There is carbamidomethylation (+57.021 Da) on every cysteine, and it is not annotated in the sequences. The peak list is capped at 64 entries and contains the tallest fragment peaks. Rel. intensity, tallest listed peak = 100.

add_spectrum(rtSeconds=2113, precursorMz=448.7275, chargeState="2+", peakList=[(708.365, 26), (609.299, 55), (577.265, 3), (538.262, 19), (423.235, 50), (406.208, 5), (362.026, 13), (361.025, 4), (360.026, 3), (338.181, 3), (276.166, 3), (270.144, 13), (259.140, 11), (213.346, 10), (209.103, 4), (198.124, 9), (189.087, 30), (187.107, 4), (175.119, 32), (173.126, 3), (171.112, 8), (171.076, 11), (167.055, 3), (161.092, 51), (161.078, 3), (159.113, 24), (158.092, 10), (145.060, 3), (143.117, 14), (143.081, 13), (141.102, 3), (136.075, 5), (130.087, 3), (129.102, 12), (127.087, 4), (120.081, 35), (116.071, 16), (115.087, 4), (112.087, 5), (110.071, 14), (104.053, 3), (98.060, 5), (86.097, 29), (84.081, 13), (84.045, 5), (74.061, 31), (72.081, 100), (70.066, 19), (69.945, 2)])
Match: TSVADFTR
Posterior probability: 99%
Molecular formula: C38H61N11O14
Precursor error: +0.6 ppm
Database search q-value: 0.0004
Neutral mass: 895.440 Da
Order not shown by the fragments: T1-S2
Fragment ions:
ion	m/z
Imm-V	72.08
a1	74.06
Imm-R-NH3	112.09
Imm-F	120.08
VA-CO internal	143.12
y1-NH3	158.09
SV-CO internal	159.11
a2	161.09
b2-H2O	171.08
VA internal	171.11
y1	175.12
SV internal	187.11
b2	189.09
y2-NH3	259.14
b3-H2O	270.14
y2	276.17
y3-NH3	406.21
y3	423.24
y4	538.26
y5	609.30
y6	708.37

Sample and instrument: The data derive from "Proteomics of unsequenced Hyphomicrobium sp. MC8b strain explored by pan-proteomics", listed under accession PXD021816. The sample was prepared from Hyphomicrobium sp. MC8b. Cell pellets lysed in LDS buffer with bead beating; short SDS-PAGE, single gel band in-gel trypsin digestion; nanoLC C18 90-min gradient on Q Exactive HF, Top20 data-dependent HCD, label-free quantification. Digestion enzyme: trypsin. Note that the instrument was Q Exactive HF.